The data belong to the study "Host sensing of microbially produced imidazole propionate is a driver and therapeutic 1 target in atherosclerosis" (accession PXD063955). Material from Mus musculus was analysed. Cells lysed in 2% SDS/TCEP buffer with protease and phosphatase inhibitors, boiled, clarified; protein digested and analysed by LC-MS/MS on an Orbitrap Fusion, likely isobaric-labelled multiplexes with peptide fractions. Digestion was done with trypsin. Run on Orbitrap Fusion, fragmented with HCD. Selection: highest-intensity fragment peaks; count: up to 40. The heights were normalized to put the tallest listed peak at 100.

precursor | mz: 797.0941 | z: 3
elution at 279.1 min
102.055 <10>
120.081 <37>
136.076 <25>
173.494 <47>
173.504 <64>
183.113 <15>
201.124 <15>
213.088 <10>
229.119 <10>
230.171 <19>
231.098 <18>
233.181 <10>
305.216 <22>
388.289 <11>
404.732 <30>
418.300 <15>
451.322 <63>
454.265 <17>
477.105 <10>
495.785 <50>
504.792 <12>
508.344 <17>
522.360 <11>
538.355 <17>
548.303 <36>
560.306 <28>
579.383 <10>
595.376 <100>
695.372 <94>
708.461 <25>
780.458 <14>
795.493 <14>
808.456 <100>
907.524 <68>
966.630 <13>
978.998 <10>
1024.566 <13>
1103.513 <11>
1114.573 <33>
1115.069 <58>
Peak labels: y1 = 451.32; y2 = 538.36; y3 = 595.38; y4 = 708.46; y5 = 795.49; y8 = 1024.57; b3 = 548.30; b4 = 695.37; b5 = 808.46; b6 = 907.52; a5 = 780.46; internal VT-18 = 183.11; internal VT = 201.12; internal TE-18 = 213.09; internal EV = 229.12; internal TE = 231.10; immonium E = 102.06; immonium F = 120.08; intact tag = 305.22
Putative IDs:
- (tmtpro)-GADFLVTEVEN(deam)GGSLGSK(tmtpro), probability 95%
Modifications: a TMTpro tag on the N-terminus, deamidation on N11 and a TMTpro tag on K18 | Elemental formula: C92[13C]14H171N21[15N]4O36 | Monoisotopic mass: 2388.2670 Da | Precursor mass error: -2.7 ppm | Backbone bonds with an ion: 10 of 17 | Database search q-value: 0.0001 | Protein match: Pyruvate kinase PKM (Pkm, P52480) | Protein positions: 189-206 | Stretches of unproven order: G1-D3, T7-E10, N11-G13